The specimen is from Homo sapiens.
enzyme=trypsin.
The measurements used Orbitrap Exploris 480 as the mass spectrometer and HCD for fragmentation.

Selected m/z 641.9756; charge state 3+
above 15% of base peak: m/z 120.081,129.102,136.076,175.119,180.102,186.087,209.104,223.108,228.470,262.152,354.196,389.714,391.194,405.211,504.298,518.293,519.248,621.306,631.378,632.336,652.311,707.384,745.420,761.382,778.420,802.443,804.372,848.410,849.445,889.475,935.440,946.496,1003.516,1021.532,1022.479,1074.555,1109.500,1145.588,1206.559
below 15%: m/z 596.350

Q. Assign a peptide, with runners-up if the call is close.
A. KDVFMPPSSSSELQESR
Match confidence: firm
Other contenders: none found

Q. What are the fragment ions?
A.
175.12 y1
262.15 y2
391.19 y3
519.25 y4
632.34 y5
761.38 y6
848.41 y7
935.44 y8
1022.48 y9
1109.50 y10
1206.56 y11
652.31 y12^2+
621.31 b5
120.08 imm. F
Likely interfering peptide: AHLTVGQAAAGGSGNLLTER, charge 3, m/z 641.67; its peaks: b2 209.10, y3 405.21, y4 518.29, y5 631.38, b7 707.38, y6 745.42, b8 778.42, y7 802.44, y8 889.48, y9 946.50, y10 1003.52, y11 1074.56, y12 1145.59